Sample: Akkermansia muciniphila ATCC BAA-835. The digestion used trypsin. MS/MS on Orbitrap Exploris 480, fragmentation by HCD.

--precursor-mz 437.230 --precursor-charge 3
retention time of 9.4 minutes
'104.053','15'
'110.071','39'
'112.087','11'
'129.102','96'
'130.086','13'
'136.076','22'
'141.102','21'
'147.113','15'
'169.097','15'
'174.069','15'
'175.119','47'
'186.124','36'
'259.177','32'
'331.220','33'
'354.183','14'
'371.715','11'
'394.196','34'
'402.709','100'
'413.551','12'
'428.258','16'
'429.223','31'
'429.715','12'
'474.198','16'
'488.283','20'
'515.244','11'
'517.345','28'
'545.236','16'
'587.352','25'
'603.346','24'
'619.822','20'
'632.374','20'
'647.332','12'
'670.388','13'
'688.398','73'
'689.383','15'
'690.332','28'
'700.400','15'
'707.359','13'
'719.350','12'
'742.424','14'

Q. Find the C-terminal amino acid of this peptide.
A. Lysine (K)

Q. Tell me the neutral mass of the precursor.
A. 1308.668 Da [(m/z − 1.00728) × 3].

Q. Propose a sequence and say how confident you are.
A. AGKEEYDTRLK, 0.99

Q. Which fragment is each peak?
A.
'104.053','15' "unassigned"
'110.071','39' "unassigned"
'112.087','11' "immonium R-NH3"
'129.102','96' "y1-H2O"
'130.086','13' "y1-NH3"
'136.076','22' "immonium Y"
'141.102','21' "unassigned"
'147.113','15' "y1"
'169.097','15' "unassigned"
'174.069','15' "unassigned"
'175.119','47' "unassigned"
'186.124','36' "unassigned"
'259.177','32' "y4²⁺"
'331.220','33' "unassigned"
'354.183','14' "unassigned"
'371.715','11' "unassigned"
'394.196','34' "unassigned"
'402.709','100' "unassigned"
'413.551','12' "y10³⁺"
'428.258','16' "unassigned"
'429.223','31' "unassigned"
'429.715','12' "unassigned"
'474.198','16' "unassigned"
'488.283','20' "unassigned"
'515.244','11' "b5"
'517.345','28' "y4"
'545.236','16' "unassigned"
'587.352','25' "unassigned"
'603.346','24' "unassigned"
'619.822','20' "y10²⁺"
'632.374','20' "y5"
'647.332','12' "unassigned"
'670.388','13' "unassigned"
'688.398','73' "unassigned"
'689.383','15' "unassigned"
'690.332','28' "unassigned"
'700.400','15' "unassigned"
'707.359','13' "unassigned"
'719.350','12' "unassigned"
'742.424','14' "unassigned"